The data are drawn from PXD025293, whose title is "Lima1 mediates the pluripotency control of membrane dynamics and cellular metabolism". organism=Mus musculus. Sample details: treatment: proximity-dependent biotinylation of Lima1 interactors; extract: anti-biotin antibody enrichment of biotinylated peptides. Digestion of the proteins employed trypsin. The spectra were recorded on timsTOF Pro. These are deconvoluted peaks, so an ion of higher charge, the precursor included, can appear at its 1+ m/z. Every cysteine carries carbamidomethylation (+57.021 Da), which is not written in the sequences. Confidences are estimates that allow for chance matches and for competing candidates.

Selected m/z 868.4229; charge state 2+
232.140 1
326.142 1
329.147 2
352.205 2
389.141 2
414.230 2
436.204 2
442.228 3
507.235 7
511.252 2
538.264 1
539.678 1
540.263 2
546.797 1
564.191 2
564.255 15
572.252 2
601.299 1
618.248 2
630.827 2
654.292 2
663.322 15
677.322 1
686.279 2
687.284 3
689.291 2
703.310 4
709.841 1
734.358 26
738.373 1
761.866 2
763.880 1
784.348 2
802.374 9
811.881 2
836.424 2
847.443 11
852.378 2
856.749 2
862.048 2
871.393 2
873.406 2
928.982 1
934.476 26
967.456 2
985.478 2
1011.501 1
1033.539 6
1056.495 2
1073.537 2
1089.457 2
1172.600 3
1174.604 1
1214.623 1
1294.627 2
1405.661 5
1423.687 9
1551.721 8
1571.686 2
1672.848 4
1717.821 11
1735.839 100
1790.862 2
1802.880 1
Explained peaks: 329.147: internal-AEQ | 442.228: b4 | 507.235: y4 | 538.264: b5-H2O | 564.255: y5 | 663.322: y6 | 686.279: b6-NH3 | 703.310: b6 | 734.358: y7 | 738.373: b7-CH4SO | 802.374: b7 | 811.881: y15++ | 836.424: parent-CH4SO++ | 847.443: y8 | 871.393: b8-H2O | 934.476: y9 | 1033.539: y10 | 1056.495: b10-NH3 | 1073.537: b10 | 1172.600: b11 | 1294.627: y12 | 1405.661: y13-NH3 | 1551.721: y14 | 1735.839: parent
Proposed sequence: IAEQNM(+15.99)VSIAVGCATR, 0.99
PTMs: oxidation on M6
Error: -4.6 ppm
Bonds covered: 10 of 15
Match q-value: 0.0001
Protein match: Transketolase (Tkt, P40142)
Organism: Mus musculus
Measured neutral mass: 1734.831 Da
Cleavage: one end was not made by the enzyme
Order not fixed by the main ion series: E3-Q4, N5-M6, C13-R16